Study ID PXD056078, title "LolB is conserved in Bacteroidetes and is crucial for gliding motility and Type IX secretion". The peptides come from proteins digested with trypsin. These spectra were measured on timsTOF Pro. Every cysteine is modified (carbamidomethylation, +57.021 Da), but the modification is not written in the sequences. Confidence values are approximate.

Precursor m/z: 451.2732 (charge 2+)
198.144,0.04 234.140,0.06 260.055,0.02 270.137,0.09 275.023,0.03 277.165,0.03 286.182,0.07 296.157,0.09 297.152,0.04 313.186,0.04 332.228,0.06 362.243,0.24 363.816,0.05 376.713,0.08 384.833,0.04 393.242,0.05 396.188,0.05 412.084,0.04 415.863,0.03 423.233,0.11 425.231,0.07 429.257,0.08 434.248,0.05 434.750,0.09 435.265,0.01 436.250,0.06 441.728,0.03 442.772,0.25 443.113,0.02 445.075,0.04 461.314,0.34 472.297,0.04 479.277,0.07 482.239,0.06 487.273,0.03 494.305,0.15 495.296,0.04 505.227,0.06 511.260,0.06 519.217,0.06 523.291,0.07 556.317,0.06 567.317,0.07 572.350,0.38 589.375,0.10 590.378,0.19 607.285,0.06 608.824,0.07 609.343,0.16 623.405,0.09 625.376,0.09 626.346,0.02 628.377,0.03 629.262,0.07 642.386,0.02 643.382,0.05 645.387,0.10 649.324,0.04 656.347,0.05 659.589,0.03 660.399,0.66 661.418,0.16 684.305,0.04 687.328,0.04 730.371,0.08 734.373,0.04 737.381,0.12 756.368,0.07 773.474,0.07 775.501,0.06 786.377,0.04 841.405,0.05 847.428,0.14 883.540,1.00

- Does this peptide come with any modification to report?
  None.

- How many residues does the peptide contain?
  A total of 8 residues.

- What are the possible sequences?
  - QLAQVSKK: 90%

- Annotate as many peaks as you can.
  m/z 660.399: y6
m/z 572.350: y5-NH3
m/z 461.314: y4
m/z 442.772: parent-NH3 2+
m/z 362.243: y3
m/z 609.343: b6-H2O
m/z 423.233: b4-H2O
m/z 589.375: y5
m/z 296.157: b3-NH3
m/z 523.291: b5-NH3
m/z 286.182: y5-H2O 2+
m/z 773.474: y7
m/z 643.382: y6-NH3
m/z 313.186: b3
m/z 642.386: y6-H2O